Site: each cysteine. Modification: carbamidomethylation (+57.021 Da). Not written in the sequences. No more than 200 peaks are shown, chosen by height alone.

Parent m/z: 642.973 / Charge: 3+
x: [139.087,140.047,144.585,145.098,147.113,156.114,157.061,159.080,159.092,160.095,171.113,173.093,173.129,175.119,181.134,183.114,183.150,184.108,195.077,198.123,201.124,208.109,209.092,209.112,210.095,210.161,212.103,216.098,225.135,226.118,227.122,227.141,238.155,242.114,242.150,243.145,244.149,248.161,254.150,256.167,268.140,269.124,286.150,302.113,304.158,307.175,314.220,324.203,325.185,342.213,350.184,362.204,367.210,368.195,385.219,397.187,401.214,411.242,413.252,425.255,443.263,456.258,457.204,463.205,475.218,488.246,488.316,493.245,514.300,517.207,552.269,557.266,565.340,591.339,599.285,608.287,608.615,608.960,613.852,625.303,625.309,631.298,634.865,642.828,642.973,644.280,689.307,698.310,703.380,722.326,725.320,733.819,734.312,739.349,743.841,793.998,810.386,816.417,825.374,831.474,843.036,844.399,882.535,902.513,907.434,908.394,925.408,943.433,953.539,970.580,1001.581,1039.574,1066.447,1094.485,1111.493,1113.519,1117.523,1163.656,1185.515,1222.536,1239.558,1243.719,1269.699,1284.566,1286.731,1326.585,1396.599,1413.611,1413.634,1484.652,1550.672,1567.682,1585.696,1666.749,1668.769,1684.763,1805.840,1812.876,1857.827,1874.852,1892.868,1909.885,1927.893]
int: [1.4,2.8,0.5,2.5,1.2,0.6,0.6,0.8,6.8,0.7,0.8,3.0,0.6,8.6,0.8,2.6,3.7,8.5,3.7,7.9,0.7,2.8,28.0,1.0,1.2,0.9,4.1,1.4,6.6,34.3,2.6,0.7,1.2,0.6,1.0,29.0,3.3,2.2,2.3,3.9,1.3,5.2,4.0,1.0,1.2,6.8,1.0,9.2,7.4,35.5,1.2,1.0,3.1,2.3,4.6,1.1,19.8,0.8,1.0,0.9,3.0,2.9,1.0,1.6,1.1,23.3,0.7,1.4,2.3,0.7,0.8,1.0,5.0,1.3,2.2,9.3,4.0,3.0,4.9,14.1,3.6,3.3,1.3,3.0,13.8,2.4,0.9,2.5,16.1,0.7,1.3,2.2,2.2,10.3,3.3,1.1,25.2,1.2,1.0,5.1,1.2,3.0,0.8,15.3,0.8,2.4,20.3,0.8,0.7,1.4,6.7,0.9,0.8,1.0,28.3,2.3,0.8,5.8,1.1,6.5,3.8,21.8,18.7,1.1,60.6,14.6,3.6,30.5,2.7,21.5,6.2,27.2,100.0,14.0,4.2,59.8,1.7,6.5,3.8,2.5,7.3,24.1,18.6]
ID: NKVTASSQWDANHSPER
Confidence: firm, 99%
Next best: nothing close
Mods: none
Formula: C80H123N27O29
Calculated mass: 1925.8980 Da
Share of listed intensity explained: 61%
Bond coverage: 16 of 16
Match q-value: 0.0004
From protein: F5/8 type C domain-containing protein (NEMVEDRAFT_v1g239698, A7RP38)
Position in protein: 452-468
Species: Nematostella vectensis
Fragment annotation:
y(14): 1585.696
y(15): 1684.763
b(3): 342.213
b(2)-NH3: 226.118
y(12): 1413.611
b(2): 243.145
y(9): 1111.493
y(14)-H2O: 1567.682
y(7): 810.386
y(4): 488.246
y(13): 1484.652
y(8): 925.408
y(3): 401.214
y(11): 1326.585
y(5): 625.303
y(15)-H2O: 1666.749
precursor+++: 642.973
y(6): 739.349
y(5)-NH3: 608.287
b(3)-H2O: 324.203
y(1): 175.119
b(3)-NH3: 325.185
imm W: 159.092
b(2)-H2O: 225.135
y(10)-NH3: 1222.536
y(16): 1812.876
y(2)-H2O: 286.150
y(10): 1239.558
y(12)-NH3: 1396.599
b(2) M+1: 244.149
int(TA): 173.093
b(4): 443.263
int(VT-H2O): 183.114
b(2)-NH3 M+1: 227.122
int(TA-CO): 145.098
y(12)-H2O++: 698.310
y(8)-NH3: 908.394
b(5): 514.300
y(13)-H2O++: 733.819
y(8)++: 463.205
int(SQ): 216.098
b(9)-NH3++: 493.245
b(8): 816.417
y(2): 304.158
y(7)-NH3++: 397.187
int(WD): 302.113
a(3): 314.220
b(4)-H2O: 425.255
b(10): 1117.523
y(6)-NH3: 722.326
int(VT): 201.124
imm W M+1: 160.095
int(SQWD): 517.207
int(VT-CO): 173.129

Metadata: Sample species: Nematostella vectensis. enzyme=trypsin. Mass spectrometer: Q Exactive. Where isotope peaks gave a fragment's charge, it was converted to its singly charged m/z.